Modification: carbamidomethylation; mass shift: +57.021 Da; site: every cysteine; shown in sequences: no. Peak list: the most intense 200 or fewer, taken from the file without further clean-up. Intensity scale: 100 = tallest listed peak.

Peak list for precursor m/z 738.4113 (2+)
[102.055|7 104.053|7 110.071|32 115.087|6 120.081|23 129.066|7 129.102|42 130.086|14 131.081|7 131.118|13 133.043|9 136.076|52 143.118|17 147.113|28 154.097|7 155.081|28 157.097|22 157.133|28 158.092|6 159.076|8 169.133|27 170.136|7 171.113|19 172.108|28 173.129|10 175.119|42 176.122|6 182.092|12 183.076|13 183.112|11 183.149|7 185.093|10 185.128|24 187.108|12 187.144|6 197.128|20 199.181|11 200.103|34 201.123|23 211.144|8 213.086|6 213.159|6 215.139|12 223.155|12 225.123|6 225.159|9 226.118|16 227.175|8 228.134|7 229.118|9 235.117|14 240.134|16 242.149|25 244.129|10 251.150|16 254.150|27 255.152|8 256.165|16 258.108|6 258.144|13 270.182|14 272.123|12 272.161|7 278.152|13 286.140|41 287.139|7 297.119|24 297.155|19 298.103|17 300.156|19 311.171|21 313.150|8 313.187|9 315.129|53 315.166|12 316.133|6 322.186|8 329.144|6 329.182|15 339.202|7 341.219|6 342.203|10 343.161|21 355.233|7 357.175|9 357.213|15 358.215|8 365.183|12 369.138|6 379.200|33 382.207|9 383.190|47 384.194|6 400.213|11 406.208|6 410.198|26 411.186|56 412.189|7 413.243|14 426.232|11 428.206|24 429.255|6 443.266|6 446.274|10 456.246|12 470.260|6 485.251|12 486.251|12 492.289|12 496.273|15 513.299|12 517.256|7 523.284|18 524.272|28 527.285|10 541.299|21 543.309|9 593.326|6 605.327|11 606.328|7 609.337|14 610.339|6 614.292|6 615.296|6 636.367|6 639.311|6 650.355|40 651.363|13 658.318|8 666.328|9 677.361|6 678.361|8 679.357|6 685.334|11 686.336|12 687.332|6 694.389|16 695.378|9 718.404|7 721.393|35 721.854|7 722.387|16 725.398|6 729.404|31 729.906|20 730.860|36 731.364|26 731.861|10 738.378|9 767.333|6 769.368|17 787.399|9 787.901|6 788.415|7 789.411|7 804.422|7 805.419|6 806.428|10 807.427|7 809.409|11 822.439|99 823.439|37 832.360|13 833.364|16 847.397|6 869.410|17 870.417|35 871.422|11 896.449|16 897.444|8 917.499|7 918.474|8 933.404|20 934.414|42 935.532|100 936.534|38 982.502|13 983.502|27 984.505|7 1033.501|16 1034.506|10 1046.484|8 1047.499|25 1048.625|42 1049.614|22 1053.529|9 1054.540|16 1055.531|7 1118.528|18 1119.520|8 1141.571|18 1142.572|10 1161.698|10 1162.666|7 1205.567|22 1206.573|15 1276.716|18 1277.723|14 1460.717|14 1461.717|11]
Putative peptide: QADLLITAGTITMK (confidence 90%); else QADLIITAGTITMK (confidence 10%)
The I/L forms fit the peaks equally well.
Mods: none | Molecular formula: C64H114N16O21S | Calculated monoisotopic mass: 1474.8065 Da | Error: +1.0 ppm | Observed mass: 1474.808 Da | Stretches of unproven order: Q1-A2
Peak labels (best match):
935.532: y9
822.439: y8
411.186: b4-NH3
315.129: b3
129.102: y1-H2O
650.355: y6
936.534: y9 iso1
823.439: y8 iso1
721.393: y7
200.103: b2
379.200: y3
729.404: prec-H2O(2+)
172.108: a2
524.272: b5-NH3
147.113: y1
254.150: int GTI-H2O
410.198: b4-H2O
297.119: b3-H2O
541.299: b5
729.906: prec-H2O(2+) iso1
300.156: int ADL
523.284: b5-H2O
1276.716: y12
298.103: b3-NH3
1277.723: y12 iso1
130.086: y1-NH3
413.243: int ADLL
183.076: b2-NH3
651.363: y6 iso1
278.152: y2
492.289: y4
182.092: b2-H2O
513.299: a5
342.203: int DLL
1161.698: y11
255.152: int GTI-H2O iso1
804.422: y8-H2O
104.053: immonium M
272.161: int GTI
287.139: a3
412.189: b4-NH3 iso1
636.367: b6-H2O
593.326: y5
316.133: b3 iso1
Probable second peptide in the scan: ETYNSLGVPVGSTVQAIQAM[+15.9949]K (3+, m/z 737.04): y3 365.183, y5 606.328, y6 677.361, y7 805.419

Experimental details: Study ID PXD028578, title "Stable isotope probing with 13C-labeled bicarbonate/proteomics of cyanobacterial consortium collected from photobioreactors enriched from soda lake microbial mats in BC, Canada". Conditions of this sample: organism: cyanobacterial consortium (Candidatus Phormidium alkaliphilum with heterotrophic bacteria); material: cell pellet; treatment: 13C-bicarbonate (2% 13C); setting: stirred photobioreactor, 16:8 h light:dark. Digestion enzyme: trypsin. Peptides were fragmented with HCD and the spectra were recorded on Q Exactive.